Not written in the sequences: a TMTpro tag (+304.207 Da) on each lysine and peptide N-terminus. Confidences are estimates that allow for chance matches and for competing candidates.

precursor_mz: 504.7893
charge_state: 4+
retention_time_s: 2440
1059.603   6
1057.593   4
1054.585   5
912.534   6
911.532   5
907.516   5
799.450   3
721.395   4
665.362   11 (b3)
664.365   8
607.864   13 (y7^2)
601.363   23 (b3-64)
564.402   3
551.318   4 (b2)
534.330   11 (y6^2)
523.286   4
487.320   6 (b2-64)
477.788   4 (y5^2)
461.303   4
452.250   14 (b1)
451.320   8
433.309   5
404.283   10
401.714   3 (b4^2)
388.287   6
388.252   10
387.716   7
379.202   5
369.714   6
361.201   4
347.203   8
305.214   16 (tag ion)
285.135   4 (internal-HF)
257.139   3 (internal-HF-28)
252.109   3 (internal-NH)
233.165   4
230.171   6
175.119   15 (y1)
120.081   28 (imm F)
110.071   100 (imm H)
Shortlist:
- M[+15.9949]VNHFIAEFKR | 0.99
PTMs: oxidation on M1; Chemical formula: C80[13C]14H148N20[15N]4O22S; Theoretical neutral mass: 2015.1272 Da; Precursor mass error: +0.5 ppm; Intensity explained: 66%; Cleavages seen: 7 of 10; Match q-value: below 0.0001; Protein match: Heat shock cognate 71 kDa protein (HSPA8, P11142); Protein positions: 237-247

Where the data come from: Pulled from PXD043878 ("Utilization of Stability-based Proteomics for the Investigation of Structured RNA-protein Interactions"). In terms of species, the sample is from Homo sapiens. The peptides come from proteins digested with trypsin. The measurements used Orbitrap Exploris 480 as the mass spectrometer and HCD for fragmentation.